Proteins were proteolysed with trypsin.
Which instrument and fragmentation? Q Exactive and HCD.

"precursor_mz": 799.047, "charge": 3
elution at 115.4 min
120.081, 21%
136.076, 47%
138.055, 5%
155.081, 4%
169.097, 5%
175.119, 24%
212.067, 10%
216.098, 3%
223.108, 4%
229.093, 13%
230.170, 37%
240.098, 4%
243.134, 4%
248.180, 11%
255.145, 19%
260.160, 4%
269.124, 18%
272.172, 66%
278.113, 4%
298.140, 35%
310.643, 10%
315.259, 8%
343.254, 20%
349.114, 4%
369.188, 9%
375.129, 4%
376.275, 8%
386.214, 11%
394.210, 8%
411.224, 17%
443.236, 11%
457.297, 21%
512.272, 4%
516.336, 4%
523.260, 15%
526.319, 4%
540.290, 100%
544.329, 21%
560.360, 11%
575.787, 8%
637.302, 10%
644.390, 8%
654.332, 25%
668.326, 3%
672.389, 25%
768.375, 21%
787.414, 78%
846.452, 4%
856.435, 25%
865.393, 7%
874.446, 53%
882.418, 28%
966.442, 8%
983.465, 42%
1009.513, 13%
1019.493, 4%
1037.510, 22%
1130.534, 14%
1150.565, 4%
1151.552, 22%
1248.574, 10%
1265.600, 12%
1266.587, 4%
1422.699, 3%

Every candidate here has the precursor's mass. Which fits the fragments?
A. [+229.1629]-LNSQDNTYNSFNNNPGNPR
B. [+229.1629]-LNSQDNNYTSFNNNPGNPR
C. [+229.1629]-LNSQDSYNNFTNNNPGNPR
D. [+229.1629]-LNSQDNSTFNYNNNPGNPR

C, peptide [+229.1629]-LNSQDSYNNFTNNNPGNPR. How many b and y ions does each candidate match? 13 for A, 13 for B, 19 for C and 13 for D.

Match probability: 99%
Identified fragments: {"F immonium": 120.081, "Y immonium": 136.076, "int(PG)": 155.081, "y1": 175.119, "int(SQ)": 216.098, "int(NN)": 229.093, "tag ion": 230.170, "y2-NH3": 255.145, "int(NPG)": 269.124, "y2": 272.172, "int(YN)": 278.113, "a1": 315.259, "b1": 343.254, "y3-NH3": 369.188, "y3": 386.214, "y4": 443.236, "b2": 457.297, "a3": 516.336, "y5-NH3": 523.260, "b3-H2O": 526.319, "y5": 540.290, "b3": 544.329, "y6-NH3": 637.302, "a4": 644.390, "y6": 654.332, "b4": 672.389, "y7": 768.375, "b5": 787.414, "a6": 846.452, "b6-H2O": 856.435, "y8-NH3": 865.393, "b6": 874.446, "y8": 882.418, "y9-NH3": 966.442, "y9": 983.465, "a7": 1009.513, "b7-H2O": 1019.493, "b7": 1037.510, "y10": 1130.534, "b8": 1151.552, "b9-NH3": 1248.574, "b9": 1265.600}